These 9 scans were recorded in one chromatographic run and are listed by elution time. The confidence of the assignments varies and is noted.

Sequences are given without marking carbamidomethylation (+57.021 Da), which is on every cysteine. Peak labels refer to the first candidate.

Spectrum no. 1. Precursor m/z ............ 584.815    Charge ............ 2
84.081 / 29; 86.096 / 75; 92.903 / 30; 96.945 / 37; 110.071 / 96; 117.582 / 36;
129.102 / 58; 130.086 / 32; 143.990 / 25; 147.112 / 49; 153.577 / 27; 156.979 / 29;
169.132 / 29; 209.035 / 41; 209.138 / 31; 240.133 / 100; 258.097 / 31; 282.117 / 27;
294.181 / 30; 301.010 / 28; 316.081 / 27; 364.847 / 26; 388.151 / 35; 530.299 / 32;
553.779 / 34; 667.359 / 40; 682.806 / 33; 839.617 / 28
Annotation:
y1 +K: 147.112
y2 +F: 294.181
y4 +HV: 530.299
y5 +H: 667.359
y1-H2O: 129.102
y1-NH3: 130.086
b3-H2O: 240.133
immonium K-NH3: 84.081
immonium L/I: 86.096
immonium H: 110.071
Interpretation: GTVIMHHVFK
P(correct): 0.90

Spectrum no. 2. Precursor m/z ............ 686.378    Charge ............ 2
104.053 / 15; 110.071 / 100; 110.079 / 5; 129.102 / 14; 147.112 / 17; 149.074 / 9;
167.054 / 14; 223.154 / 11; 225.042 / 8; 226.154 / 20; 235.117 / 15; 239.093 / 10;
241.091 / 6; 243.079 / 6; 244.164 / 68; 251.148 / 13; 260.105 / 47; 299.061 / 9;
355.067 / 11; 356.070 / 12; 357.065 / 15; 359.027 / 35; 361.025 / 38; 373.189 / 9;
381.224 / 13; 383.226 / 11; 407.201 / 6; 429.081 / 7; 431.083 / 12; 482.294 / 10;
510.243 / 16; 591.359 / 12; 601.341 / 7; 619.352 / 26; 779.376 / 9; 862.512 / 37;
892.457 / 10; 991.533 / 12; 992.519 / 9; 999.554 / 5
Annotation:
y1 +K: 147.112
y2 +P: 244.164
y3 +H: 381.224
y7^2+: 383.226
y8 +P: 862.512
y9 +H: 999.554
b2 +MQ: 260.105
b3 +I: 373.189
b4 +H: 510.243
b7 +PTA: 779.376
b8 +I: 892.457
b9 +V: 991.533
y1-H2O: 129.102
y2-H2O: 226.154
b2-NH3: 243.079
internal-IH-CO: 223.154
internal-HP: 235.117
internal-IH: 251.148
internal-HPTA: 407.201
internal-PTAIV: 482.294
internal-PTAIVH: 619.352
immonium M: 104.053
immonium H: 110.071
Interpretation: MQIHPTAIVHPK
P(correct): 0.99

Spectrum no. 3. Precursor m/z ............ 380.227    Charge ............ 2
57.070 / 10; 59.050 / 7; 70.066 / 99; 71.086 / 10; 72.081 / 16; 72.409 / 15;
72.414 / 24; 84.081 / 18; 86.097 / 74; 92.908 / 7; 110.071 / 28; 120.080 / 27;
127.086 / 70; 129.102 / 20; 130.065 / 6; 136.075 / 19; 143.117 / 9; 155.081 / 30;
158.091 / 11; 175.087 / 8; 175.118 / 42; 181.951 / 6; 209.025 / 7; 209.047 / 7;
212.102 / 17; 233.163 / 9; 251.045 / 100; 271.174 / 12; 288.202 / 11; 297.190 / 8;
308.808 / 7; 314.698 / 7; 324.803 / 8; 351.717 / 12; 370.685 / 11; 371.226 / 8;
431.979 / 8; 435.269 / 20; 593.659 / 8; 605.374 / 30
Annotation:
y1 +R: 175.118
y2 +L: 288.202
y3 +F: 435.269
y5 +GI: 605.374
y6^2+ +P: 351.717
b2 +GP: 155.081
b3 +G: 212.102
y1-NH3: 158.091
y2-NH3: 271.174
a2: 127.086
precursor-H2O^2+: 371.226
immonium P: 70.066
immonium L/I: 86.097
immonium F: 120.080
Interpretation: GPGIFLR
P(correct): 0.99

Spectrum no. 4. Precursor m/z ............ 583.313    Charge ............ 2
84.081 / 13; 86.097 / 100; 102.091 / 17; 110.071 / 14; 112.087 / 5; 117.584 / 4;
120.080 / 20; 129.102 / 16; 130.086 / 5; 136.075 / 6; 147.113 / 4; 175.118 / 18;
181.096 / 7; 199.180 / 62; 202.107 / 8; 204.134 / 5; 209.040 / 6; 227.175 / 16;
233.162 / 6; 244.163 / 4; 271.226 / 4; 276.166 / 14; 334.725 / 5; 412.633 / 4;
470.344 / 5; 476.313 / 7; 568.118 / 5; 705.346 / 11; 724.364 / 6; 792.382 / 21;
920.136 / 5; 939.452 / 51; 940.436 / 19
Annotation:
y1 +R: 175.118
y2 +T: 276.166
y6: 705.346
y7 +S: 792.382
y8 +F: 939.452
b2 +II: 227.175
a2: 199.180
immonium L/I: 86.097
immonium R-NH3: 112.087
immonium F: 120.080
Interpretation: IIFSSNVETR
P(correct): 0.99

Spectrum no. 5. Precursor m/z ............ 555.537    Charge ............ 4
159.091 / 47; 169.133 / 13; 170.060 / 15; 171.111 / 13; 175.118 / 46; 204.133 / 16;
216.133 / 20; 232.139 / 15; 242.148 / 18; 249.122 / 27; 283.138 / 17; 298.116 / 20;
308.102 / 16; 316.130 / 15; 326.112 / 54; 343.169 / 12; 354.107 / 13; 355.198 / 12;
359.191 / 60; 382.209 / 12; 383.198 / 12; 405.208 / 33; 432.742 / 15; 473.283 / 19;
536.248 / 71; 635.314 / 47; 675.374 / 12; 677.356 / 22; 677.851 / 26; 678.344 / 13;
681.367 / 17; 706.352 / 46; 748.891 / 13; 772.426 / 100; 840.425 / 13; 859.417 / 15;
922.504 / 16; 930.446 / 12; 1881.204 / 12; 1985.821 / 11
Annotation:
y1 +R: 175.118
y3 +TE: 405.208
y4 +M: 536.248
y5 +V: 635.314
y6 +A: 706.352
b3-H2O: 283.138
b4-H2O: 382.209
b14-H2O^2+: 677.356
internal-AAV: 242.148
Interpretation: QATVIAAGHHALSNAAAVMTER
P(correct): 0.60
Could also be: none of these [0.40]

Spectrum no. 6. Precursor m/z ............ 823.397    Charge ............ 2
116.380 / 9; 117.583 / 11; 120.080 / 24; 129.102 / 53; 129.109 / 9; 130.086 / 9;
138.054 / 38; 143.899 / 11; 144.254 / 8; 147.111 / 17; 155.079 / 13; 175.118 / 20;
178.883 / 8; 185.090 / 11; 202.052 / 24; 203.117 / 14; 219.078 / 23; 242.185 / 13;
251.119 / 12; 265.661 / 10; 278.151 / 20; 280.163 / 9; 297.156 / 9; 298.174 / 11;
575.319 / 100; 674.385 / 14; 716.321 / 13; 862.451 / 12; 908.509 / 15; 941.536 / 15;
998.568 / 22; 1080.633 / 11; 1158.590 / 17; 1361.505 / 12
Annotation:
y1 +K: 147.111
y2 +M: 278.151
y5 +PSI: 575.319
y6 +V: 674.385
y9 +PLG: 941.536
y10 +G: 998.568
b2 +AM(ox): 219.078
y1-H2O: 129.102
y1-NH3: 130.086
b2-CH4SO: 155.079
internal-PSI-H2O: 280.163
internal-PSI: 298.174
Interpretation: AM(ox)EGDQGPLGVPSIMK
P(correct): 0.90

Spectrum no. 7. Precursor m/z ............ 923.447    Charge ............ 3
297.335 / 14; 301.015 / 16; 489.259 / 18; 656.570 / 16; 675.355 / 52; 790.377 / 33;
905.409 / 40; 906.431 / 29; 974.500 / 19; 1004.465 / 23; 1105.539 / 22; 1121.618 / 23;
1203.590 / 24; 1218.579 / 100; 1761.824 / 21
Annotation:
y3 +WQR: 489.259
y5 +SV: 675.355
y6 +D: 790.377
y7 +D: 905.409
y8 +V: 1004.465
y9 +T: 1105.539
y21^2+: 1218.579
Interpretation: FGKPFERPFGTGVNETVDDSVWQR
P(correct): 0.90

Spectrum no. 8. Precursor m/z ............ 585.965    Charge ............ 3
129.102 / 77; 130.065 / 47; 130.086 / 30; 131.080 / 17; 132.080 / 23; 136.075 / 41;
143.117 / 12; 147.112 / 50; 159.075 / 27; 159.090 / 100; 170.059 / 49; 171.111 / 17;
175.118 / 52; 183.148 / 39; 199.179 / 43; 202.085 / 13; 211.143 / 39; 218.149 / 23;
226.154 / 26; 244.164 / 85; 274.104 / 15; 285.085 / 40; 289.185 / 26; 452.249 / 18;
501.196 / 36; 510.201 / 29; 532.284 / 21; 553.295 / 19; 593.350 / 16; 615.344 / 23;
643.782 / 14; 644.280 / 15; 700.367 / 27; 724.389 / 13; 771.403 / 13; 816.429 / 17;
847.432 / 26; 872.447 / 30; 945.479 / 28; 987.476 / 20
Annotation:
y1 +K: 147.112
y2 +P: 244.164
b2 +TG: 159.075
b3 +D: 274.104
b10^2+: 643.782
y1-H2O: 129.102
y1-NH3: 130.086
y2-H2O: 226.154
a2: 131.080
immonium Y: 136.075
immonium W: 159.090
b10^2+ isotope: 644.280
Interpretation: TGDFYHWHLEIIPK
P(correct): 0.90

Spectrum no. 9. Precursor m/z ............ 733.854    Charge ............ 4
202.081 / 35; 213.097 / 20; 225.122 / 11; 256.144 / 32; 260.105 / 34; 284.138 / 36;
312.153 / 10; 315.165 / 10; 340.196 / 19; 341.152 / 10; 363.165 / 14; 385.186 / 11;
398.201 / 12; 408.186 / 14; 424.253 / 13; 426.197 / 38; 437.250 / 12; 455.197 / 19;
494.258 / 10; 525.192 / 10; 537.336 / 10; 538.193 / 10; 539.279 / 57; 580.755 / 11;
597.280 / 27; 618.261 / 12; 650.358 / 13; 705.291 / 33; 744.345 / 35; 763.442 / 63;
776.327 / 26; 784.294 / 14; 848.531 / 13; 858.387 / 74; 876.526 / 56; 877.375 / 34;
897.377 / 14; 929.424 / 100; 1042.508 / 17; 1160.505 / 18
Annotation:
y2 +GH: 213.097
y3 +Q: 341.152
y4 +N: 455.197
y5 +Y: 618.261
y6 +S: 705.291
y7 +A: 776.327
y8 +T: 877.375
y10 +PW: 1160.505
y10^2+: 580.755
b2 +MQ: 260.105
b4 +YD: 538.193
b6 +VM(ox): 784.294
b7 +I: 897.377
internal-PGGK: 340.196
internal-PWT: 385.186
internal-PVGGL: 424.253
internal-PGGKP: 437.250
internal-PVGGLI: 537.336
Interpretation: MQYDVM(ox)IPGGKPVGGLIPWTASYNQGH
P(correct): 0.90

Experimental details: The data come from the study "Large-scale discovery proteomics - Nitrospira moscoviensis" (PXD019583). Organism of origin: Nitrospira moscoviensis. Sample details: run type: fraction series; strain: M-1; genome: NZ_CP011801.1; material: cells; medium: NOB mineral salts medium with nitrite; setting: membrane bioreactor, steady state; extract: soluble protein fraction, high pH reversed-phase fractionated; fraction: high pH fraction 6. Protein digestion was performed with trypsin. The experiment used Q Exactive as its mass spectrometer.